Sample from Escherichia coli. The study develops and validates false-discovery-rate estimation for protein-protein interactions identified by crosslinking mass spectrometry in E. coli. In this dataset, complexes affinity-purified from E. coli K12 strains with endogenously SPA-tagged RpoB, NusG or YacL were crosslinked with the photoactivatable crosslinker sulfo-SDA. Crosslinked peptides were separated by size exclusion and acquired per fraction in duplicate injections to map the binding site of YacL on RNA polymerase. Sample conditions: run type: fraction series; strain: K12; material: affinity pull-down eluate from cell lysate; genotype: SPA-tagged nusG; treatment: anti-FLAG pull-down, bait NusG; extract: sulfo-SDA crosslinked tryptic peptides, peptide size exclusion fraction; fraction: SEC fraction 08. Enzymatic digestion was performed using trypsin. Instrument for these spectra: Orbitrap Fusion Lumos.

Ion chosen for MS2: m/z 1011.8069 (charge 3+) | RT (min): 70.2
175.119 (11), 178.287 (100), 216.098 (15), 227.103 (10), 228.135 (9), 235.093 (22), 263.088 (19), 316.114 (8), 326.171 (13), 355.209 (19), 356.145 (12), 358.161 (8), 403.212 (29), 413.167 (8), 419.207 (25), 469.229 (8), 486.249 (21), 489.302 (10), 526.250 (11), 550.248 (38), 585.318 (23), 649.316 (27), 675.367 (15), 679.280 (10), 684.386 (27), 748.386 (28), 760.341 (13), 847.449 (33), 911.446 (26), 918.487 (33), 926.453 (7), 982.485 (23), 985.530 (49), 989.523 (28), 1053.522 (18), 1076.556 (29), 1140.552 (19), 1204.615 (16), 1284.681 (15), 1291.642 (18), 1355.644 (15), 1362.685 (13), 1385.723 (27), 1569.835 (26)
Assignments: 175.12 y1, 419.21 y3, 550.25 y4, 649.32 y5, 748.39 y6, 911.45 y7, 982.49 y8, 1053.52 y9, 1140.55 y10, 1355.64 y12, 263.09 b2, 679.28 b6, 355.21 y3-CH4SO, 486.25 y4-CH4SO, 585.32 y5-CH4SO, 684.39 y6-CH4SO, 847.45 y7-CH4SO, 918.49 y8-CH4SO, 989.52 y9-CH4SO, 1076.56 y10-CH4SO, 1204.62 y11-CH4SO, 1291.64 y12-CH4SO, 1362.69 y13-CH4SO, 358.16 b3-H2O, 760.34 b7-H2O, 235.09 a2, 316.11 internal EDA
Candidate: MMLTDSVSSVQIEDAASQSAAYVVMPM[Oxidation]R
How sure: tentative, 55%
Competing matches: MMLTDSVSSVQIEDAASQSAAYVVM[Oxidation]PMR, doubtful, 35%
Species: Escherichia coli